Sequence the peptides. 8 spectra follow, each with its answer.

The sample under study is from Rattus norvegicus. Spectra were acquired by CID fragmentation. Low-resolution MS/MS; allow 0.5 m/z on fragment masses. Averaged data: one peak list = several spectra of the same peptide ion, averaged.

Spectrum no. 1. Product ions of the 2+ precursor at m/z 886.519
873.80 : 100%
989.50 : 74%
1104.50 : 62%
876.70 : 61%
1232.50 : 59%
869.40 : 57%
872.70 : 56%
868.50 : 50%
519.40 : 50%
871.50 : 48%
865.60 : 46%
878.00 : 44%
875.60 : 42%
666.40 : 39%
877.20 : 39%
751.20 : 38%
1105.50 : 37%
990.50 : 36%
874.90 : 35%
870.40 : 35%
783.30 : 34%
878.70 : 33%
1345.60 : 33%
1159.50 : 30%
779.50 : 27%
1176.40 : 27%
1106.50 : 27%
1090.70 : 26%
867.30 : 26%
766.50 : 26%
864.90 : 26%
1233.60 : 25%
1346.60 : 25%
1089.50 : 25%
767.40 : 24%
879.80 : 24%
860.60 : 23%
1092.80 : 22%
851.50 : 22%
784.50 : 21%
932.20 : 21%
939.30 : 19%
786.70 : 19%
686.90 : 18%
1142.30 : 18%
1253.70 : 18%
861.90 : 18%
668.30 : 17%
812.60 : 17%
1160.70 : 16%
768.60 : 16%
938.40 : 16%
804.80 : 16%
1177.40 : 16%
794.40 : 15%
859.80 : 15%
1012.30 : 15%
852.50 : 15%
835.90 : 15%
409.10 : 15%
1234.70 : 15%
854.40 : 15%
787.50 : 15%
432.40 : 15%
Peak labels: {"432.40": "y4", "519.40": "y5 +S", "666.40": "y6 +F", "779.50": "y7 +L", "989.50": "y9 +PI", "1104.50": "y10 +D", "1232.50": "y11 +Q", "1345.60": "y12 +L", "786.70": "y14(2+) +II", "668.30": "b6", "783.30": "b7 +D", "1253.70": "b11", "409.10": "b4-18", "766.50": "b7-17", "1089.50": "b10-17", "877.20": "precursor-18(2+)", "990.50": "y9 iso1", "1105.50": "y10 iso1", "1233.60": "y11 iso1", "1346.60": "y12 iso1"}
Best hit: LSIILQDPILFSGSIR (prob. 0.99)
Bonds covered: 9 of 15

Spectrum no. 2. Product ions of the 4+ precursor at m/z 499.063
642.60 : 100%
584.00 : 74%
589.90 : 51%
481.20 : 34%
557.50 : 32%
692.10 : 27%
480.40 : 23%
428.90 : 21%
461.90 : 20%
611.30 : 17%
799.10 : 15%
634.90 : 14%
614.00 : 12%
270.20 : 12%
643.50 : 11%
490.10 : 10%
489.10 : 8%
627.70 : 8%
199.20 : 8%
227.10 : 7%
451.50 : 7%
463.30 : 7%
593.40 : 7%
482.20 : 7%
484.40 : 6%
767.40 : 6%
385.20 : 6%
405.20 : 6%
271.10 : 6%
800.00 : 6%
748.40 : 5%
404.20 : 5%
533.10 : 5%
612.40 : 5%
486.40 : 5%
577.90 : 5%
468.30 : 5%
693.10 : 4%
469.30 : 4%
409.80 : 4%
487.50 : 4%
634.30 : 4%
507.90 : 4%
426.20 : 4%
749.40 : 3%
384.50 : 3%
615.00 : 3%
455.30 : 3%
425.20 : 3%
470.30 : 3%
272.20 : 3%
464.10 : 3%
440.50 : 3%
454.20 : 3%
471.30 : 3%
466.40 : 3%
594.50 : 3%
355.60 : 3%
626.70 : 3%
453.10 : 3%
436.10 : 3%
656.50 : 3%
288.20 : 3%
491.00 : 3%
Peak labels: {"426.20": "y3 +NHR", "557.50": "y9(2+)", "614.00": "y10(2+) +L", "642.60": "y11(2+) +G", "428.90": "y11(3+)", "692.10": "y12(2+) +V", "461.90": "y12(3+)", "799.10": "y14(2+) +TL", "589.90": "y16(3+) +GL", "227.10": "b2 +LL", "611.30": "b6", "767.40": "b8 +VG", "490.10": "b10(2+) +LV", "480.40": "b5-18", "481.20": "b10-18(2+)", "612.40": "b6 iso1"}
Best hit: LLGLTLVGLVLALYKNHR (prob. 0.99)
Bonds covered: 8 of 17

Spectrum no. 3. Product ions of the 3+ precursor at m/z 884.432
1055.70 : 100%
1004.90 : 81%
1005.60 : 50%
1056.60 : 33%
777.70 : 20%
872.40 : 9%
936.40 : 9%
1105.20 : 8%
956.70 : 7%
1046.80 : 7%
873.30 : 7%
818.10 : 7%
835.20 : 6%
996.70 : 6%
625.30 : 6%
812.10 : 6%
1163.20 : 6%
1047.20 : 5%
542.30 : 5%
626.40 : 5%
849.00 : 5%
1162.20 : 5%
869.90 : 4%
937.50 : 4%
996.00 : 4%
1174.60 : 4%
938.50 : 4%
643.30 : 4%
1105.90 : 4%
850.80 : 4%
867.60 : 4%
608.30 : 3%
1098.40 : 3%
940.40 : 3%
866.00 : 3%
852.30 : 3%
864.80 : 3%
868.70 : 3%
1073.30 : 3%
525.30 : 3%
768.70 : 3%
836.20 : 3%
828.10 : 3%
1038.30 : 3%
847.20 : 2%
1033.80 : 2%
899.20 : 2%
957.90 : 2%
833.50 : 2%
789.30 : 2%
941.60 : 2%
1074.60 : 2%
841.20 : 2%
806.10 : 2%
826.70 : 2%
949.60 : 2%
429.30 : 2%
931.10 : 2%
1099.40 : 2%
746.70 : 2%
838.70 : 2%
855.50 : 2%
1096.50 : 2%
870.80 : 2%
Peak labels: {"936.40": "y10", "1174.60": "y12 +HT", "777.70": "y17(2+)", "1004.90": "y21(2+)", "1055.70": "y22(2+) +T", "1105.20": "y23(2+) +V", "1162.20": "y24(2+) +N", "542.30": "b5", "643.30": "b6 +T", "855.50": "b8 +PD", "1098.40": "b10 +QD", "937.50": "y10 iso1", "1099.40": "b10 iso1"}
Best hit: ISQNVTPDQDPAGGPHTPPPPGTAGSR (prob. 0.90)
Bonds covered: 8 of 26

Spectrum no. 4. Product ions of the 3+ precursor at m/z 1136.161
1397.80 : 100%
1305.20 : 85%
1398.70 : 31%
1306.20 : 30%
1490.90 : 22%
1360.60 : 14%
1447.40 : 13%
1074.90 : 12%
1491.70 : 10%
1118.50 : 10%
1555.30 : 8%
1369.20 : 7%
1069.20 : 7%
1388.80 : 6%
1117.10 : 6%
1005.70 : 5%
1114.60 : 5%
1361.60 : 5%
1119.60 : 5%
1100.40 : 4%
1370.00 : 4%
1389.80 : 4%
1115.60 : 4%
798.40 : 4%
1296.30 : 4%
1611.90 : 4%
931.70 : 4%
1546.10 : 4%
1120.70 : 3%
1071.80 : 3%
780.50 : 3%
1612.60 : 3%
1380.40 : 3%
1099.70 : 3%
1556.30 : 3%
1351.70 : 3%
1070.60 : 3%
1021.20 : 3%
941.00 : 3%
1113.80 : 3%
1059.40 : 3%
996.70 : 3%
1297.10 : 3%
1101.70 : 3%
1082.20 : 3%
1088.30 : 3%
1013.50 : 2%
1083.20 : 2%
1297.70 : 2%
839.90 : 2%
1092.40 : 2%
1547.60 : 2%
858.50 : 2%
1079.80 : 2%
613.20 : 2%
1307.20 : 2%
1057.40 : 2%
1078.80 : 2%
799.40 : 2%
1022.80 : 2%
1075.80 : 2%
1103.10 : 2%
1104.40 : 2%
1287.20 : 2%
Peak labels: {"858.50": "y7", "839.90": "y15(2+)", "941.00": "y17(2+) +SD", "1305.20": "y23(2+)", "1369.20": "y24(2+) +Q", "1447.40": "y26(2+) +VG", "1490.90": "y27(2+) +S", "1555.30": "y28(2+) +E", "1611.90": "y29(2+) +L", "1074.90": "y29(3+)", "1547.60": "y14-17", "1118.50": "y20-18(2+)", "780.50": "b8-18", "1397.80": "y25(2+) or b13"}
Best hit: IALESVGQPEELMESDNC(cam)SGGDDDWTHLSSK (prob. 0.90)
Bonds covered: 9 of 30

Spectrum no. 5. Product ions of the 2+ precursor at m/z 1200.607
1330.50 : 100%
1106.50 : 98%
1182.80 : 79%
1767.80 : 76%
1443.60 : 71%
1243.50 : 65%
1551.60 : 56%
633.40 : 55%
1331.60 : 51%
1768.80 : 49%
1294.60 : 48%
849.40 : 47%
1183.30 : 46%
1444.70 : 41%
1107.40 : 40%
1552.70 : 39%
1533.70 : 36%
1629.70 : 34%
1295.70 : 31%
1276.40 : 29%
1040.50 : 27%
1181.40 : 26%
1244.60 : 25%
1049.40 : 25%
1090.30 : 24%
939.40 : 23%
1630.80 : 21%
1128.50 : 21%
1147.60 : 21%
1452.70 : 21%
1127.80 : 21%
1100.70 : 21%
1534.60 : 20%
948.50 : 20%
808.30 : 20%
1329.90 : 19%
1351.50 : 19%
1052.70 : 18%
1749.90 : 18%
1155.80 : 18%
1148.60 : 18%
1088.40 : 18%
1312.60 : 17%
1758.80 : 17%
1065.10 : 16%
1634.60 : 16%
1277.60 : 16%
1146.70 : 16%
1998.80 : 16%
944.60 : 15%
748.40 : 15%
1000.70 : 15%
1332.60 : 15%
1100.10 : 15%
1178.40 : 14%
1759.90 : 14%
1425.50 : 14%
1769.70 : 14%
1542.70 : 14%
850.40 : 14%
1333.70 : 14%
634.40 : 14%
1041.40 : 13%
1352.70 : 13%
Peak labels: {"633.40": "y6", "748.40": "y7 +D", "849.40": "y8 +T", "948.50": "y9 +V", "1049.40": "y10 +T", "1106.50": "y11 +G", "1243.50": "y12 +H", "1330.50": "y13 +S", "1443.60": "y14 +L", "1542.70": "y15 +V", "1629.70": "y16 +S", "1758.80": "y17 +E", "944.60": "y18(2+) +E", "1065.10": "y21(2+) +GAI", "1100.70": "y22(2+) +A", "1294.60": "b13", "1351.50": "b14 +G", "1452.70": "b15 +T", "1551.60": "b16 +V", "1767.80": "b18 +TD", "1998.80": "b20 +C(cam)A", "1088.40": "y11-18", "1312.60": "y13-18", "939.40": "b10-18", "1533.70": "b16-18", "634.40": "y6 iso1", "850.40": "y8 iso1", "1107.40": "y11 iso1", "1244.60": "y12 iso1", "1295.70": "b13 iso1", "1331.60": "y13 iso1", "1352.70": "b14 iso1", "1444.70": "y14 iso1", "1534.60": "b16-18 iso1", "1552.70": "b16 iso1", "1630.80": "y16 iso1", "1759.90": "y17 iso1", "1768.80": "b18 iso1"}
Best hit: ISAGAIEESVLSHGTVTDC(cam)AVVGK (prob. 0.99)
Bonds covered: 16 of 23

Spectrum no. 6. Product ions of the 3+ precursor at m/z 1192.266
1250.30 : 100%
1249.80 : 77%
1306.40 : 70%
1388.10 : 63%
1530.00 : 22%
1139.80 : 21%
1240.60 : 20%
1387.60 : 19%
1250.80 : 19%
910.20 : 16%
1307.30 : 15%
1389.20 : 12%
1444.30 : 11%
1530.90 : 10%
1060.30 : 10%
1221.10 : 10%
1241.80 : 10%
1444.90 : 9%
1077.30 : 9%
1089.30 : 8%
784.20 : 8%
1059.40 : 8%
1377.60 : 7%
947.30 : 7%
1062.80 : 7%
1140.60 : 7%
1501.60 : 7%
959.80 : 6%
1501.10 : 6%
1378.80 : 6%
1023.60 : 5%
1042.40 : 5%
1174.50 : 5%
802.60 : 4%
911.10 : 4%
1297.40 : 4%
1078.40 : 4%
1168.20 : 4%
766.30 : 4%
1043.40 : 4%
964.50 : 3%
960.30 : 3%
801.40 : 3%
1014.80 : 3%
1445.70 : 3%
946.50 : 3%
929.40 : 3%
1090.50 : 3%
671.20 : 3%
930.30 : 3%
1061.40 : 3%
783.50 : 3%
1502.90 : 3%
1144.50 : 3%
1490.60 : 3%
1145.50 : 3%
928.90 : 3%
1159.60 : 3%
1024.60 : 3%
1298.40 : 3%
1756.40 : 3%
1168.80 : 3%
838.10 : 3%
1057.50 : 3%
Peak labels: {"1240.60": "y12", "1377.60": "y13 +H", "1490.60": "y14 +L", "910.20": "y18(2+)", "1023.60": "y20(2+) +QV", "1139.80": "y22(2+) +TM", "1221.10": "y23(2+) +Y", "1249.80": "y24(2+) +G", "1306.40": "y25(2+) +I", "1388.10": "y26(2+) +Y", "1444.30": "y27(2+) +L", "1501.10": "y28(2+) +N", "1530.00": "y29(2+) +G", "801.40": "b8", "964.50": "b9 +Y", "1077.30": "b10 +I", "1297.40": "b12 +GY", "1168.20": "b22(2+)", "671.20": "b7-17", "784.20": "b8-17", "947.30": "b9-17", "1059.40": "b10-18", "1060.30": "b10-17", "1061.40": "b10-17 iso1", "1078.40": "b10 iso1", "1298.40": "b12 iso1"}
Best hit: GSEDQGNLYIGYTMQVGSAILHPSEITLVTGAPR (prob. 0.90)
Bonds covered: 13 of 33

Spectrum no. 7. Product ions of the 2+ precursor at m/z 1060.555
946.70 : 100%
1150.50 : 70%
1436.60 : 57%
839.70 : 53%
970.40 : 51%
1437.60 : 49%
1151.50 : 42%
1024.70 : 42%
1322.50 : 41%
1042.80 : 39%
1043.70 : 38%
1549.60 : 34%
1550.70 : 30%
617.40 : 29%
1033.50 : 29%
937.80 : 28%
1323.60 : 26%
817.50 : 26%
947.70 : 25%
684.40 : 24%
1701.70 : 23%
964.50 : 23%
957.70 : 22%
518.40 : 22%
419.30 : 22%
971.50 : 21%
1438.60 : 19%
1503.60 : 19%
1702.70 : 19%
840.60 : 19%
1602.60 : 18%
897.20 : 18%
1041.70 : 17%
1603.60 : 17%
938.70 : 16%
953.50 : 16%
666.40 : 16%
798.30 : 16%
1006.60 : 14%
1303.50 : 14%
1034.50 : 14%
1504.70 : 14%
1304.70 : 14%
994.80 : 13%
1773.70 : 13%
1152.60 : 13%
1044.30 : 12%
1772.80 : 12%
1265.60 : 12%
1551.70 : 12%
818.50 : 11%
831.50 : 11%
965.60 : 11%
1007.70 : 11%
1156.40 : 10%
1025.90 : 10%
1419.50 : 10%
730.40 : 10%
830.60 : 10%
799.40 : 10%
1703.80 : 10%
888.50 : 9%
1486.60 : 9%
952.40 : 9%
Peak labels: {"419.30": "y4", "518.40": "y5 +V", "617.40": "y6 +V", "730.40": "y7 +I", "817.50": "y8 +S", "964.50": "y9 +F", "1150.50": "y10 +W", "1265.60": "y11 +D", "1322.50": "y12 +G", "1436.60": "y13 +N", "1549.60": "y14 +L", "839.70": "y15(2+) +K", "897.20": "y16(2+) +D", "946.70": "y17(2+) +V", "684.40": "b6", "798.30": "b7 +N", "970.40": "b9 +GD", "1156.40": "b10 +W", "1303.50": "b11 +F", "1503.60": "b13 +SI", "1602.60": "b14 +V", "1701.70": "b15 +V", "1772.80": "b16 +A", "666.40": "b6-18", "952.40": "b9-18", "953.50": "b9-17", "1486.60": "b13-17", "799.40": "b7 iso1", "818.50": "y8 iso1", "965.60": "y9 iso1", "971.50": "b9 iso1", "1151.50": "y10 iso1", "1304.70": "b11 iso1", "1323.60": "y12 iso1", "1437.60": "y13 iso1", "1504.70": "b13 iso1", "1550.70": "y14 iso1", "1603.60": "b14 iso1", "1702.70": "b15 iso1", "1773.70": "b16 iso1"}
Best hit: LDVDKLNGDWFSIVVASNK (prob. 0.99)
Bonds covered: 15 of 18

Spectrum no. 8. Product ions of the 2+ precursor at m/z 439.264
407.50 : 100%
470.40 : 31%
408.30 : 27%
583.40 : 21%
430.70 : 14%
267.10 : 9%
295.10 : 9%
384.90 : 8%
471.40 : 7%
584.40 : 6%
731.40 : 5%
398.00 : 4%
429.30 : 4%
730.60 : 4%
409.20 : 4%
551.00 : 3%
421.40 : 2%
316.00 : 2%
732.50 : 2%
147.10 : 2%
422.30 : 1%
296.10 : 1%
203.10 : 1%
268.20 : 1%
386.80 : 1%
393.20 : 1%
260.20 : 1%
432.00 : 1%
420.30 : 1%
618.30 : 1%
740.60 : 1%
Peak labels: {"147.10": "y1 +K", "260.20": "y2 +L", "470.40": "y4 +PL", "583.40": "y5 +I", "730.60": "y6 +F", "295.10": "b2 +M(ox)F", "618.30": "b5 +IPL", "731.40": "b6 +L", "267.10": "a2", "471.40": "y4 iso1", "584.40": "y5 iso1", "732.50": "b6 iso1"}
Best hit: M(ox)FIPLLK (prob. 0.99)
Bonds covered: 5 of 6